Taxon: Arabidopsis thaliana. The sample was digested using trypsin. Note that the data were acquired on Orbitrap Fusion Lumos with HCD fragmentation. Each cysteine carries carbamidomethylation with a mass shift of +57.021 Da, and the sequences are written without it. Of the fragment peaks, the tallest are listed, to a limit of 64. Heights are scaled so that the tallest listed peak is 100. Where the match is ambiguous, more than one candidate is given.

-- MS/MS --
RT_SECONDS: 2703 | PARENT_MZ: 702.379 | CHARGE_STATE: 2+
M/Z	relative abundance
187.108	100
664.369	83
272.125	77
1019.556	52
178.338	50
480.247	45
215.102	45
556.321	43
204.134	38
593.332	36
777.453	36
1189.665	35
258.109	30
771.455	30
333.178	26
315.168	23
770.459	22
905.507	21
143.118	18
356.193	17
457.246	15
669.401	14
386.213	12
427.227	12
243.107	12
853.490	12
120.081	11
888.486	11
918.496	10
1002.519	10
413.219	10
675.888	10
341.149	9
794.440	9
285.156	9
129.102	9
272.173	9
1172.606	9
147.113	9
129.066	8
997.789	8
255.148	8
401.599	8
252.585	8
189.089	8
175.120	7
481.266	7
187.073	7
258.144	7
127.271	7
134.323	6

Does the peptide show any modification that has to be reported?
None.

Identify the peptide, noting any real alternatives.
DVGLNQIALFEGK
Confidence: very high

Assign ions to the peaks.
immonium F = 120.081, y1-H2O = 129.102, y1 = 147.113, EG internal = 187.073, a2 = 187.108, y2 = 204.134, b2 = 215.102, NQ internal = 243.107, b3 = 272.125, GLN internal = 285.156, y3-H2O = 315.168, y3 = 333.178, LNQ internal = 356.193, y4 = 480.247, y5 = 593.332, y6 = 664.369, y7 = 777.453, y8-NH3 = 888.486, y8 = 905.507, y9-NH3 = 1002.519, y9 = 1019.556, y11 = 1189.665
Looks chimeric with: AGELSAAEIDNLM[Oxidation]TIVANPR [z=3] - b2 = 129.066, y1 = 175.120, b3 = 258.109, y2 = 272.173, y3 = 386.213, y5 = 556.321, y6 = 669.401, y7 = 770.459